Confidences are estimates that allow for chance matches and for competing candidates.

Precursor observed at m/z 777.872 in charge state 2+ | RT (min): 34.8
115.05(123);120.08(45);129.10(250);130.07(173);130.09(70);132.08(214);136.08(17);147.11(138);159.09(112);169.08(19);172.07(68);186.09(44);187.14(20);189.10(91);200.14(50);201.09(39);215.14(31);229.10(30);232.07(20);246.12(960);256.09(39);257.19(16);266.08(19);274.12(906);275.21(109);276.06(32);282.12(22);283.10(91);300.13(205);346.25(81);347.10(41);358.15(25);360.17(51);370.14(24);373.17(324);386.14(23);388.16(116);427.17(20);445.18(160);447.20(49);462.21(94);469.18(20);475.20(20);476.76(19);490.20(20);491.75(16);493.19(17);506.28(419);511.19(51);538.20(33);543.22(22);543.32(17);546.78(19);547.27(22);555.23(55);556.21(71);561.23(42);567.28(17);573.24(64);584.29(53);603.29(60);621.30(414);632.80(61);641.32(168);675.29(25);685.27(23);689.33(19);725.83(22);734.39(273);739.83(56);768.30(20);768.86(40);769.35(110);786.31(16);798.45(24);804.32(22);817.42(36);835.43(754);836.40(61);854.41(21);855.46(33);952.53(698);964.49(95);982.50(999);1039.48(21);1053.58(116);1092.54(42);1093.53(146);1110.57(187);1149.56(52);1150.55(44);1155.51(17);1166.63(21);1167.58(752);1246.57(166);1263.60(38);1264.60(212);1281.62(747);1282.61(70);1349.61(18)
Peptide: SWNGQFTIDC[Carbamidomethyl]AKK
ID confidence: 99%
Other contenders: nothing close
Mods: carbamidomethylation on C10; Share of listed intensity explained: 75%; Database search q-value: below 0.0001; From protein: Peptidase A1 domain-containing protein (SMACR_03712, A0A8S8ZYK3); Position in protein: 309-321; Taxon: Sordaria macrospora; Neutral mass: 1553.729 Da; Order not fixed by the main ion series: S1-W2
Peaks accounted for: 120.08 [F immonium], 129.10 [y1-H2O], 130.09 [y1-NH3], 147.11 [y1], 159.09 [W immonium], 172.07 [int. NG], 186.09 [int. GQ], 187.14 [int. TI-CO], 200.14 [int. AK], 215.14 [int. TI], 232.07 [int. C[Carbamidomethyl]A], 246.12 [a2], 257.19 [y2-H2O], 274.12 [b2], 275.21 [y2], 276.06 [int. DC[Carbamidomethyl]], 300.13 [int. NGQ], 346.25 [y3], 347.10 [int. DC[Carbamidomethyl]A], 358.15 [int. WNG], 360.17 [a3], 388.16 [b3], 427.17 [b4-H2O], 445.18 [b4], 447.20 [int. NGQF], 475.20 [int. DC[Carbamidomethyl]AK], 491.75 [y8++], 506.28 [y4], 546.78 [y9-H2O++], 547.27 [y9-NH3++], 555.23 [b5-H2O], 556.21 [b5-NH3], 573.24 [b5], 584.29 [y10++], 603.29 [y5-H2O], 621.30 [y5], 632.80 [y11-NH3++], 641.32 [y11++], 734.39 [y6], 768.86 [prec-H2O++], 769.35 [prec-NH3++], 817.42 [y7-H2O], 835.43 [y7], 964.49 [y8-H2O], 982.50 [y8], 1093.53 [y9-NH3], 1110.57 [y9], 1149.56 [y10-H2O], 1150.55 [y10-NH3], 1167.58 [y10], 1263.60 [y11-H2O], 1264.60 [y11-NH3], 1281.62 [y11]

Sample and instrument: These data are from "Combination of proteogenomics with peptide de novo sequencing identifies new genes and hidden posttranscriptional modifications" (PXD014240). The origin of the sample is Sordaria macrospora. Sample conditions: strain: R19027 (wild type); genotype: wild type; genome: PRJNA391581; material: mycelium; time: 7 days; medium: BMM liquid medium; method: trypsin digestion, pH 8. Proteins were proteolysed with trypsin.